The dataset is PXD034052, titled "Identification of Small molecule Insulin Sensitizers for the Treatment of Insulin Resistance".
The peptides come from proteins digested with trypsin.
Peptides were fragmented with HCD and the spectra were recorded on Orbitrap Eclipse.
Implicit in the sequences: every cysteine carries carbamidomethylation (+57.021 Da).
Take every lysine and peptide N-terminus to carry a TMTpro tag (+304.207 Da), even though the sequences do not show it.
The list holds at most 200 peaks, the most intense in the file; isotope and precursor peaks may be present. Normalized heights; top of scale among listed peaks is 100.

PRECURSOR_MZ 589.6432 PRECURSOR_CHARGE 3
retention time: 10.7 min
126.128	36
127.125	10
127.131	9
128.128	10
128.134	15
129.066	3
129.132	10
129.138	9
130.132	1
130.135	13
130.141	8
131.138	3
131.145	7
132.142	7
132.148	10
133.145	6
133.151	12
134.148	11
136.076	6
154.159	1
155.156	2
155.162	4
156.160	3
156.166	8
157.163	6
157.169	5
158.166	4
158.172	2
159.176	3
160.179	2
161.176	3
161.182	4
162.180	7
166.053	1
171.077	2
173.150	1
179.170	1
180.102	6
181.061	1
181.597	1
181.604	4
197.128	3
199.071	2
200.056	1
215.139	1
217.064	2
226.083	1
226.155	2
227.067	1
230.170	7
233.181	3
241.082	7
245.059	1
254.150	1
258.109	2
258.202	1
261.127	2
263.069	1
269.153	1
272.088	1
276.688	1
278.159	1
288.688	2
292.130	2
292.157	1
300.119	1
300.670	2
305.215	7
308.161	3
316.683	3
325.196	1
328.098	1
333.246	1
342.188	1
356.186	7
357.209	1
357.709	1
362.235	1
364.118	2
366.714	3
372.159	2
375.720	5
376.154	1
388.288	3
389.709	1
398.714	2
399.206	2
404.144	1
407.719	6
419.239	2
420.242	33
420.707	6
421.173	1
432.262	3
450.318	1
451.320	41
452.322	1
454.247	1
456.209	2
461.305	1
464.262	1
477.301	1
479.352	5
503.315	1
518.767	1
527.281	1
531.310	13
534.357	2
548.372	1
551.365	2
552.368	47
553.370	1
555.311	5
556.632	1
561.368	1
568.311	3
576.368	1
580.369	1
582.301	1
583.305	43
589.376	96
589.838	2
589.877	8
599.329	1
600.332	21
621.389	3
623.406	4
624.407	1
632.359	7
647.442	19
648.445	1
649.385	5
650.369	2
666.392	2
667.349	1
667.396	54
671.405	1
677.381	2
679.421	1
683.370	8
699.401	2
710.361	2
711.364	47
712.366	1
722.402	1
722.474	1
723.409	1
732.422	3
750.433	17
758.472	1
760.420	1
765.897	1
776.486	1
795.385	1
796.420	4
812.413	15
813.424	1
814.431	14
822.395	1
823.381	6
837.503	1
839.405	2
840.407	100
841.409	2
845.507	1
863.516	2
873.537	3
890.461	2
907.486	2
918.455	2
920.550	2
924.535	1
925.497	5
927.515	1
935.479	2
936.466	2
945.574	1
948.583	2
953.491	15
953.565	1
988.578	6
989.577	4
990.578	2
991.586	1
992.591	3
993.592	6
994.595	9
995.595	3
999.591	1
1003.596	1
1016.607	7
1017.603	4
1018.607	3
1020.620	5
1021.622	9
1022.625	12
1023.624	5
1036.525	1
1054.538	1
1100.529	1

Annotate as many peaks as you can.
126.128 -> reporter; 127.125 -> reporter; 127.131 -> reporter; 128.128 -> reporter; 128.134 -> reporter; 129.132 -> reporter; 129.138 -> reporter; 130.132 -> reporter; 130.135 -> reporter; 130.141 -> reporter; 131.138 -> reporter; 131.145 -> reporter; 132.142 -> reporter; 132.148 -> reporter; 133.145 -> reporter; 133.151 -> reporter; 134.148 -> reporter; 136.076 -> immonium Y; 258.109 -> internal QE; 261.127 -> internal LM[+15.9949]; 263.069 -> internal M[+15.9949]N[+0.9840]; 276.688 -> y2^2; 292.130 -> internal YQ; 305.215 -> cleaved tag; 325.196 -> y3-18^2; 364.118 -> internal M[+15.9949]N[+0.9840]T; 375.720 -> y4-64^2; 376.154 -> internal LM[+15.9949]N[+0.9840]; 398.714 -> y4-18^2; 399.206 -> y4-17^2; 407.719 -> y4^2; 420.242 -> b1; 421.173 -> internal YQE; 432.262 -> y5-64^2; 451.320 -> y1; 452.322 -> y1 iso1; 464.262 -> y5^2; 534.357 -> y2-18; 552.368 -> y2; 553.370 -> y2 iso1; 555.311 -> a2; 568.311 -> precursor-64^3; 583.305 -> b2; 649.385 -> y3-18; 650.369 -> y3-17; 667.396 -> y3; 683.370 -> a3; 711.364 -> b3; 712.366 -> b3 iso1; 750.433 -> y4-64; 796.420 -> y4-18; 812.413 -> a4; 814.431 -> y4; 822.395 -> b4-18; 823.381 -> b4-17; 840.407 -> b4; 841.409 -> b4 iso1; 863.516 -> y5-64; 925.497 -> a5; 927.515 -> y5; 935.479 -> b5-18; 936.466 -> b5-17; 953.491 -> b5; 1036.525 -> b6-64; 1100.529 -> b6

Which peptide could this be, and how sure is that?
DYQELM[+15.9949]N[+0.9840]TK, very high, 99%

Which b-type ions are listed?
b1, b2, b3, b4, b5 and b6.